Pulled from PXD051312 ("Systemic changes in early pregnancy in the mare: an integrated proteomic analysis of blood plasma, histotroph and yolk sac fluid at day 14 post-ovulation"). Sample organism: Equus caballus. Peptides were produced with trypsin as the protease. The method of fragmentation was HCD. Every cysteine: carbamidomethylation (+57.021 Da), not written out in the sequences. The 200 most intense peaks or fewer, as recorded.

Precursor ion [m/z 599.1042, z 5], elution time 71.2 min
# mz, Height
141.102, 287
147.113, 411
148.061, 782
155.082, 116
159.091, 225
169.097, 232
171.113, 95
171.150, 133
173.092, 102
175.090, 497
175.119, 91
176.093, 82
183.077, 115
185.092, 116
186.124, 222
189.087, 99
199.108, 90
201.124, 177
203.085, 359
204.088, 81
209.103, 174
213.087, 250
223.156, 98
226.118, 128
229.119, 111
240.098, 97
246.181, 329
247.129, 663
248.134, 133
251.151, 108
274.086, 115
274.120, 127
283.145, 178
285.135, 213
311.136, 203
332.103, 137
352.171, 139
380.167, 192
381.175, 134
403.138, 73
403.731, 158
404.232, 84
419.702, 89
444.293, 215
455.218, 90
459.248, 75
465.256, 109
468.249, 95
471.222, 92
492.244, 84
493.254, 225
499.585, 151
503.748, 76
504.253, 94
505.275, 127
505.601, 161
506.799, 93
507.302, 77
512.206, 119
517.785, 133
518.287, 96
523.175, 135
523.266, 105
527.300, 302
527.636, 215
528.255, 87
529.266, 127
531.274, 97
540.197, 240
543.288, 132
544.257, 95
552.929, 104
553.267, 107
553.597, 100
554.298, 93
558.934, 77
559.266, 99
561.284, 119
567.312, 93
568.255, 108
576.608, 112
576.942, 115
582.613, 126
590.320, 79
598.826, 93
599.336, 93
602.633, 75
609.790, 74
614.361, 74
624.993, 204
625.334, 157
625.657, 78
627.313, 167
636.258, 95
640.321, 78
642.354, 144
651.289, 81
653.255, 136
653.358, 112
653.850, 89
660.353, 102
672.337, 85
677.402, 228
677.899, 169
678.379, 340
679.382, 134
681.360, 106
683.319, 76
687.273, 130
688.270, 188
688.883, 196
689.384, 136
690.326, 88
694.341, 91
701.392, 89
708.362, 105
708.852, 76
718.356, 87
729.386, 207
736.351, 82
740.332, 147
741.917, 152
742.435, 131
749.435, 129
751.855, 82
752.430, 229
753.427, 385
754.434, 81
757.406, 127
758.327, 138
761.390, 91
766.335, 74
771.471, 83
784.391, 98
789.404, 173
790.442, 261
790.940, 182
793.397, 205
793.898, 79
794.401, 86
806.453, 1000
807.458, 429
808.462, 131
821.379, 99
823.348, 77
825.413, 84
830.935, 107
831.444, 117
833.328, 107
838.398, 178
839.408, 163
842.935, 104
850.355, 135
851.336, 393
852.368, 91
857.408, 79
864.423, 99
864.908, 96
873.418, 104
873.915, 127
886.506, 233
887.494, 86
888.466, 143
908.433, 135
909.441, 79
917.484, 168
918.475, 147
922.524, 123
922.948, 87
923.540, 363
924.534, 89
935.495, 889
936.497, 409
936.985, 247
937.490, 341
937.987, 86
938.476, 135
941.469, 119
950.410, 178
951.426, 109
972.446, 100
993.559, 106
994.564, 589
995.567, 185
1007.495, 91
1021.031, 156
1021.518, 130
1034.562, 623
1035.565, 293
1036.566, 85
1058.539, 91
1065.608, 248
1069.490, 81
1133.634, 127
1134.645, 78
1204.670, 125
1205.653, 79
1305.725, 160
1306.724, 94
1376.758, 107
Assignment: [Acetyl]-ACGNAHIGKPAPDFHATAVVEGAFREVK (confidence 0.99)
Chemical formula: C132H203N39O39S; Calculated mass: 2990.4821 Da; Intensity explained: 29%; Bond coverage: 19 of 27; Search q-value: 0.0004; From protein: Peroxiredoxin-2 (PRDX2, F7BFT1); Taxon: Equus caballus; Observed mass: 2990.485 Da; Residues whose order the peaks leave open: A1-C2, G3-H6, P10-A11, A23-E26
Assignments:
  806.453 y7
  935.495 y8
  1034.562 y9
  807.458 y7 13C
  147.113 y1
  936.497 y8 13C
  937.490 y17++ 13C
  246.181 y2
  1035.565 y9 13C
  936.985 y17++
  624.993 y17+++
  688.883 y13++
  380.167 internal-GNAH
  917.484 y8-H2O
  1305.725 y12
  403.731 y7++
  1021.031 y19++
  918.475 y8-NH3
  888.466 y16++
  332.103 internal-CGN
  689.384 y13++ 13C
  653.255 b6
  381.175 internal-PAPD
  517.785 y9++
  808.462 y7 13C2
  749.435 y6
  505.275 y14+++
  1133.634 y10
  757.406 y14++
  1204.670 y11
  274.086 b2
  653.358 y12++
  568.255 internal-PDFHA
  1376.758 y13
  518.287 y9++ 13C
  468.249 y8++
  1306.724 y12 13C
  554.298 y15+++
  937.987 y17++ 13C2
  1036.566 y9 13C2
  404.232 y7++ 13C
  1134.645 y10 13C
  823.348 b8
  459.248 y8-H2O++
  766.335 b7
  403.138 internal-CGNA